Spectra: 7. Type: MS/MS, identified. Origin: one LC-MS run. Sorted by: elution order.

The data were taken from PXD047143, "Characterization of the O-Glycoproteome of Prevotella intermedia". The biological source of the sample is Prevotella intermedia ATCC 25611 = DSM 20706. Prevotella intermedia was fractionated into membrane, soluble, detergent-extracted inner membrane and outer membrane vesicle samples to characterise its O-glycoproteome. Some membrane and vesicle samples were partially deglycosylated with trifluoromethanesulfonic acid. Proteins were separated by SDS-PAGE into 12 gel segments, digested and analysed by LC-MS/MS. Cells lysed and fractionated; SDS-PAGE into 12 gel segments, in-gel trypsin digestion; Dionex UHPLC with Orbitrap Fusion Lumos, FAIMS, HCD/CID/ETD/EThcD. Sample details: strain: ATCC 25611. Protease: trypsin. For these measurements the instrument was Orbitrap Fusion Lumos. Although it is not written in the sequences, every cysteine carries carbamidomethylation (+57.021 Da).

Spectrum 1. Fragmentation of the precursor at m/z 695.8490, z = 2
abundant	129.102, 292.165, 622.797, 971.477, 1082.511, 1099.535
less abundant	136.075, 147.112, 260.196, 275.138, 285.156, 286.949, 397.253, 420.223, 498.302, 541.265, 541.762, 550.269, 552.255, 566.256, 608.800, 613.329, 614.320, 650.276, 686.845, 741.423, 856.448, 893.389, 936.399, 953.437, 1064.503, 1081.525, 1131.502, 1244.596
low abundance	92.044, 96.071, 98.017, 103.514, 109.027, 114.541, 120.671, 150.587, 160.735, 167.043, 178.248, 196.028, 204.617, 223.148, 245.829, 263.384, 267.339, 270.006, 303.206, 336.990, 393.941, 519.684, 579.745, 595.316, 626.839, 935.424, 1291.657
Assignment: YKQDDKDTHLK [0.99]
Fragment matches:
129.102 y1-H2O
136.075 imm. Y
147.112 y1
260.196 y2
275.138 b2-NH3
292.165 b2
397.253 y3
420.223 b3
498.302 y4
541.265 y9-H2O^2
541.762 y9-NH3^2
550.269 y9^2
566.256 b9^2
595.316 y5-H2O
613.329 y5
614.320 y10^2
622.797 b10^2
650.276 b5
686.845 precursor-H2O^2
741.423 y6
856.448 y7
893.389 b7
971.477 y8
1081.525 y9-H2O
1082.511 y9-NH3
1099.535 y9
1131.502 b9
1244.596 b10

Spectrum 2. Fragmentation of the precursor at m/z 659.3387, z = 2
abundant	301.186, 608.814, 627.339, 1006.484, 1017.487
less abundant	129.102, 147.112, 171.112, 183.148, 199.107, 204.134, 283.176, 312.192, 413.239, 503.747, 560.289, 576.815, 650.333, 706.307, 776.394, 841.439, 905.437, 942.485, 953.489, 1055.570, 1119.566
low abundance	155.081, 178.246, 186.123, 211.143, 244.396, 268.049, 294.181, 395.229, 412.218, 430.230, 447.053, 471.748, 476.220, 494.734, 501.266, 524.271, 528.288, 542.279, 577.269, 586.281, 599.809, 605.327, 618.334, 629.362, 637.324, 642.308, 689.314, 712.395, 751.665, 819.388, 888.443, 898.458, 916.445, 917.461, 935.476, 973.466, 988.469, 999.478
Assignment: TPITEM[Oxidation]KAEPGK [0.99]
Fragment matches:
129.102 y1-H2O
147.112 y1
155.081 int PG
171.112 a2
183.148 int PI-CO
186.123 y2-H2O
199.107 b2
204.134 y2
211.143 int PI
283.176 y3-H2O
294.181 b3-H2O
301.186 y3
312.192 b3
395.229 b4-H2O
412.218 y4-H2O
413.239 b4
430.230 y4
471.748 y9-CH4SO^2
476.220 int EM[Oxidation]KA
501.266 y5
503.747 y9^2
524.271 b5-H2O
528.288 y10-CH4SO^2
542.279 b5
560.289 y10^2
576.815 y11-CH4SO^2
586.281 b11^2
599.809 y11-H2O^2
608.814 y11^2
627.339 precursor-CH4SO^2
629.362 y6
650.333 precursor-H2O^2
689.314 b6
712.395 y7-CH4SO
776.394 y7
841.439 y8-CH4SO
888.443 b8
905.437 y8
942.485 y9-CH4SO
953.489 b9-CH4SO
988.469 y9-H2O
999.478 b9-H2O
1006.484 y9
1017.487 b9
1055.570 y10-CH4SO
1119.566 y10

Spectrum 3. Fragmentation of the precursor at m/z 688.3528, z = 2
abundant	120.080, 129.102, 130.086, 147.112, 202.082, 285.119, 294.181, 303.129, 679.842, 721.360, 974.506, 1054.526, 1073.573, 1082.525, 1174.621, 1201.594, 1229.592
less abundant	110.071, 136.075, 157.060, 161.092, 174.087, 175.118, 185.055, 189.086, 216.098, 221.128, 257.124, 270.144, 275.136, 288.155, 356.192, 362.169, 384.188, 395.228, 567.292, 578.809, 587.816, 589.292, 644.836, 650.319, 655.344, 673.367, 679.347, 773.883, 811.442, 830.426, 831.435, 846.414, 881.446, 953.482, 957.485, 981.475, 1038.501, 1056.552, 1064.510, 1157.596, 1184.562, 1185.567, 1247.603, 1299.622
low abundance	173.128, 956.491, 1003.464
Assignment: SNTVYRPYTFK [0.99]
Fragment matches:
120.080 imm. F
129.102 y1-H2O
130.086 y1-NH3
136.075 imm. Y
147.112 y1
174.087 a2
185.055 b2-NH3
202.082 b2
216.098 int NT
275.136 a3
285.119 b3-H2O
294.181 y2
303.129 b3
362.169 int PYT
384.188 b4-H2O
395.228 y3
578.809 y9-H2O^2
587.816 y9^2
644.836 y10^2
655.344 y5
679.347 precursor-H2O^2
679.842 precursor-NH3^2
721.360 b6
811.442 y6
953.482 a8
956.491 y7-H2O
957.485 y7-NH3
974.506 y7
981.475 b8
1054.526 a9
1056.552 y8-NH3
1064.510 b9-H2O
1073.573 y8
1082.525 b9
1157.596 y9-NH3
1174.621 y9
1201.594 a10
1229.592 b10

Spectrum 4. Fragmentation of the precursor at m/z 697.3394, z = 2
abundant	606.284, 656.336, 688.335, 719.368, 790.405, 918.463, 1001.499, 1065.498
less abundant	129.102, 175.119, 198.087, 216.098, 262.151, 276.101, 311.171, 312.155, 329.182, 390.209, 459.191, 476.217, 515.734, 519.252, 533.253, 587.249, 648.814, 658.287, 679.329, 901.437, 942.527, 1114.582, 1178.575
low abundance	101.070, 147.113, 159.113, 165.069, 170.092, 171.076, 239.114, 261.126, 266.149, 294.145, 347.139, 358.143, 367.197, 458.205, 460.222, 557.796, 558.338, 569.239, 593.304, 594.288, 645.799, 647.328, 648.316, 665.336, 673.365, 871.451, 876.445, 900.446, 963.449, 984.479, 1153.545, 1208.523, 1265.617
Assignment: QSIM[Oxidation]QAISEQSR [0.99]
Fragment matches:
101.070 a1
175.119 y1
198.087 b2-H2O
216.098 b2
261.126 int IM[Oxidation]
262.151 y2
276.101 int M[Oxidation]Q
311.171 b3-H2O
312.155 b3-NH3
329.182 b3
347.139 int M[Oxidation]QA
390.209 y3
458.205 b4-H2O
459.191 b4-NH3
460.222 int IM[Oxidation]QA
476.217 b4
519.252 y4
533.253 y9^2
587.249 b5-NH3
606.284 y5
658.287 b6-NH3
688.335 precursor-H2O^2
719.368 y6
790.405 y7
900.446 y8-H2O
901.437 y8-NH3
918.463 y8
1001.499 y9-CH4SO
1065.498 y9
1114.582 y10-CH4SO
1178.575 y10
1265.617 y11

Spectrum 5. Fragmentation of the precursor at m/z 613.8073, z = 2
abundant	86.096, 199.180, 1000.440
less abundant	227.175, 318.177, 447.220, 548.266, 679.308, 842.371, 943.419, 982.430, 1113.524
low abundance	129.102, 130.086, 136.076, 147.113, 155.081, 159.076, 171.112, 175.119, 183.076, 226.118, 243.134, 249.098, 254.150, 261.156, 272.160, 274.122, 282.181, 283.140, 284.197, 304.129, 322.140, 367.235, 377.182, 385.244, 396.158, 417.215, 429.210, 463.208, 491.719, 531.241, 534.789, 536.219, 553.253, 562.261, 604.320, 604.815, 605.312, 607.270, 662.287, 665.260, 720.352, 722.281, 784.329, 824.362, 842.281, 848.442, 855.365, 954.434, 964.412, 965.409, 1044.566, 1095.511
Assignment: LLGTYMTEGNK [0.99]
Fragment matches:
86.096 imm. L/I
129.102 y1-H2O
130.086 y1-NH3
136.076 imm. Y
147.113 y1
159.076 int GT
171.112 int LG
199.180 a2
227.175 b2
254.150 int LGT-H2O
261.156 y2
272.160 int LGT
284.197 b3
304.129 int GTY-H2O
318.177 y3
322.140 int GTY
367.235 b4-H2O
385.244 b4
396.158 int TYM
429.210 y4-H2O
447.220 y4
463.208 y8-H2O^2
491.719 y9-H2O^2
531.241 y5-NH3
548.266 y5
662.287 y6-NH3
679.308 y6
824.362 y7-H2O
842.371 y7
943.419 y8
982.430 y9-H2O
1000.440 y9
1095.511 y10-H2O
1113.524 y10

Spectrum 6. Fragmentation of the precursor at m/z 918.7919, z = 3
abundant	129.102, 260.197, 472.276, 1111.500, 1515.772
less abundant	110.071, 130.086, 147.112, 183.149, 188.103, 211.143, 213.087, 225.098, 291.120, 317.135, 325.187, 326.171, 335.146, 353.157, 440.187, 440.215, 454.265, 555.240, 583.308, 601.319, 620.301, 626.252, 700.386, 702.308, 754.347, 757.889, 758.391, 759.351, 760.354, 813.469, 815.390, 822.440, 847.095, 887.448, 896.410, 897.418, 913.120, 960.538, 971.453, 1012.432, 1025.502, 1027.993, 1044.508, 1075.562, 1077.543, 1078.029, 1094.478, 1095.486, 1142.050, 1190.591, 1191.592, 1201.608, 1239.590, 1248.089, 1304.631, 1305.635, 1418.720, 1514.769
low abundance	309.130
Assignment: NTHSGEKEEVKPLNDDFIVEPDLK picked at isotope +1 [0.90]
Fragment matches:
110.071 imm. H
129.102 y1-H2O
130.086 y1-NH3
147.112 y1
183.149 int PL-CO
188.103 a2
211.143 int PL
213.087 int PD
225.098 int HS
260.197 y2
325.187 int PLN
326.171 int VEP
335.146 b3-H2O
353.157 b3
440.187 b4
440.215 int PLND
454.265 y4-H2O
472.276 y4
555.240 int PLNDD
583.308 y5-H2O
601.319 y5
620.301 b11^2
626.252 b6
700.386 y6
702.308 int PLNDDF
754.347 b7
757.889 y13^2
758.391 y13^2 M+1
813.469 y7
897.418 b16^2
960.538 y8
1012.432 b9
1075.562 y9
1094.478 b10-NH3
1095.486 b10-NH3 M+1
1111.500 b10
1190.591 y10
1191.592 y10 M+1
1239.590 b11
1304.631 y11
1305.635 y11 M+1
1514.769 y13
1515.772 y13 M+1

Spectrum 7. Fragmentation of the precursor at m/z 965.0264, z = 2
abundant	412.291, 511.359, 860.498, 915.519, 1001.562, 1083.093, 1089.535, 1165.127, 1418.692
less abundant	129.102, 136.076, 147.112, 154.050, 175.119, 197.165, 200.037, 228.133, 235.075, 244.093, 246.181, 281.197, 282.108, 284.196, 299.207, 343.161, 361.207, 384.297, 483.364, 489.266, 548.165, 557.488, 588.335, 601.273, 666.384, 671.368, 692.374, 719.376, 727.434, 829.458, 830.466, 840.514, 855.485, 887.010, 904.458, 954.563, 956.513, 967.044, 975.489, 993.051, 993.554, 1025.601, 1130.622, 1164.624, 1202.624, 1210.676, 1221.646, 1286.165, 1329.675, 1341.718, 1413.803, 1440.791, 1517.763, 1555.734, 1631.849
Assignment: KGILVSEINAGQMVQDVK [0.99]
Fragment matches:
129.102 y1-H2O
147.112 y1
228.133 int IN
244.093 int QD
246.181 y2
281.197 b3-H2O
284.196 int GIL
299.207 b3
343.161 int VQD
361.207 y3
384.297 a4
412.291 b4
483.364 a5
489.266 y4
511.359 b5
588.335 y5
671.368 b13^2
719.376 y6
727.434 b7
840.514 b8
904.458 y8
954.563 b9
956.513 precursor-NH3^2
975.489 y9
1025.601 b10
1089.535 y10
1202.624 y11
1210.676 b12
1341.718 b13
1418.692 y13
1440.791 b14
1517.763 y14